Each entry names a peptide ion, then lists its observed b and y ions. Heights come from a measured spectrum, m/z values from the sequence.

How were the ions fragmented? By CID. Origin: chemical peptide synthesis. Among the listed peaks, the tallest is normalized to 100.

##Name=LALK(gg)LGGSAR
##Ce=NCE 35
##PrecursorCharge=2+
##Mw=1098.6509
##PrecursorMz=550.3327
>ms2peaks
175.119; 10 y(1)
185.128; 4 b(2)
246.156; 5 y(2)
280.661; 1 y(6)++
298.213; 5 b(3)
333.188; 10 y(3)
355.732; 19 b(6)++
384.242; 3 b(7)++
390.210; 18 y(4)
401.730; 18 y(7)++
447.231; 64 y(5)
458.272; 100 y(8)++
463.277; 2 b(9)++
493.791; 77 y(9)++
540.350; 83 b(4)
560.315; 66 y(6)
653.434; 41 b(5)
710.456; 15 b(6)
767.477; 4 b(7)
802.453; 19 y(7)
854.509; 3 b(8)
915.537; 11 y(8)
925.547; 7 b(9)

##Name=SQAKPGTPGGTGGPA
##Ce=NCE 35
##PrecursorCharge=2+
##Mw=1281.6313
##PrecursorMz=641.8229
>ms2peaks
187.108; 5 y(2)
216.098; 12 b(2)
244.129; 1 y(3)
287.135; 20 b(3)
301.151; 2 y(4)
384.206; 4 b(8)++
402.198; 1 y(5)
415.230; 13 b(4)
459.220; 1 y(6)
498.759; 1 y(12)++
516.241; 3 y(7)
534.278; 10 y(13)++
548.773; 1 b(13)++
569.304; 6 b(6)
597.299; 5 b(14)++
598.307; 3 y(14)++
613.294; 91 y(8)
670.352; 51 b(7)
714.342; 3 y(9)
771.363; 1 y(10)
824.426; 2 b(9)
868.416; 100 y(11)
881.448; 3 b(10)
982.495; 12 b(11)
996.511; 15 y(12)
1039.517; 8 b(12)
1067.548; 20 y(13)
1096.538; 30 b(13)

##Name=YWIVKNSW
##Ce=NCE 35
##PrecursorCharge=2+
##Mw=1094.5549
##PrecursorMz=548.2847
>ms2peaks
205.097; 5 y(1)
292.129; 1 y(2)
345.702; 3 b(5)++
350.150; 71 b(2)
406.172; 1 y(3)
446.240; 2 b(7)++
463.234; 20 b(3)
466.753; 2 y(7)++
534.267; 21 y(4)
562.302; 5 b(4)
633.336; 39 y(5)
746.420; 100 y(6)
804.440; 1 b(6)
891.472; 10 b(7)
932.499; 3 y(7)

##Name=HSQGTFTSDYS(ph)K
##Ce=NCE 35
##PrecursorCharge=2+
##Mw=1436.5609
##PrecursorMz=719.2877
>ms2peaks
225.098; 29 b(2)
314.111; 9 y(2)
353.157; 5 b(3)
380.175; 12 b(7)++
410.178; 5 b(4)
464.178; 7 y(7)++
477.174; 21 y(3)
481.204; 6 b(9)++
511.226; 15 b(5)
514.702; 2 y(8)++
543.213; 2 y(9)++
562.736; 2 b(10)++
592.201; 24 y(4)
607.242; 4 y(10)++
646.235; 3 b(11)++
650.758; 17 y(11)++
658.294; 25 b(6)
679.233; 47 y(5)
759.342; 27 b(7)
780.281; 24 y(6)
846.374; 15 b(8)
927.350; 18 y(7)
961.401; 100 b(9)
1028.397; 13 y(8)
1085.419; 24 y(9)
1124.464; 24 b(10)
1213.477; 6 y(10)
1291.463; 4 b(11)
1300.509; 16 y(11)